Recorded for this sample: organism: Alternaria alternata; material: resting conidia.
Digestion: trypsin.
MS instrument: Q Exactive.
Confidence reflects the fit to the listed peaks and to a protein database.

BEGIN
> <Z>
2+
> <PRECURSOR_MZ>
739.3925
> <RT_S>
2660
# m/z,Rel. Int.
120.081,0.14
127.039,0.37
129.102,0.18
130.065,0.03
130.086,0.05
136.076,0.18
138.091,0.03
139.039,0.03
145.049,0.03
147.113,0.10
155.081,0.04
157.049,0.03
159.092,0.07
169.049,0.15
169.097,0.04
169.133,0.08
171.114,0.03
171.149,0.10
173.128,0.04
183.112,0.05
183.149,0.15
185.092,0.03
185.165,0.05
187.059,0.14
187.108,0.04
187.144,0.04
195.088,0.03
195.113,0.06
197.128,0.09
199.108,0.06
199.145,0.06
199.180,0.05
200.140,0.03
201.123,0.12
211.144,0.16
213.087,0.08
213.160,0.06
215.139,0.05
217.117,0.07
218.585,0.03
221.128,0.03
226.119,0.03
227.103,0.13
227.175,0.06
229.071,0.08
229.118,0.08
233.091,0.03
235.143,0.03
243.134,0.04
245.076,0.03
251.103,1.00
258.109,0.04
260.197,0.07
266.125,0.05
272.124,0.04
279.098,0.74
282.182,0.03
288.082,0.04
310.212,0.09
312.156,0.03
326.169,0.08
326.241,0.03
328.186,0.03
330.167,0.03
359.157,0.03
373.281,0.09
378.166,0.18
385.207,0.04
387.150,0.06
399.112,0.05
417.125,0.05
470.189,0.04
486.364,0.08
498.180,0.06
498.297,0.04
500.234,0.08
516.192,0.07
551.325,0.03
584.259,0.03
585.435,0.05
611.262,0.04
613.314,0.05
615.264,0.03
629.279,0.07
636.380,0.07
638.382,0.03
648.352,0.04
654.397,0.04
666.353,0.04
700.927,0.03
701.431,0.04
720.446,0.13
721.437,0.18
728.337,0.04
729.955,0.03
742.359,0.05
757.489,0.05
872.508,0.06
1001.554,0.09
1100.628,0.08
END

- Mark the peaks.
  y1 at 147.113, y2 at 260.197, y3 at 373.281, y4 at 486.364, y5 at 585.435, y7 at 757.489, y8 at 872.508, y9 at 1001.554, y10 at 1100.628, b2 at 279.098, b3 at 378.166, y1-H2O at 129.102, y1-NH3 at 130.086, a2 at 251.103, internal GDV at 272.124, internal DGD at 288.082, internal VLL at 326.241, internal VVE at 328.186, internal GDVL at 385.207, internal DGDV at 387.150, internal EDGD at 417.125, imm(Y) at 136.076

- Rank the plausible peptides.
  DYVVEDGDVLLIK - 99%

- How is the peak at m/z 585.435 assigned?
  The m/z 585.435 peak is y5, meaning the last 5 residues (VLLIK), charge 1+.

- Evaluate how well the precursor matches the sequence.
  Error in ppm: -0.5 (calculated m/z 739.3929).

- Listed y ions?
  y1, y2, y3, y4, y5, y7, y8, y9 and y10.

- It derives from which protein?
  Obg-like ATPase 1 (AA0117_g406, A0A177DR45, Alternaria alternata), residues 375 to 387.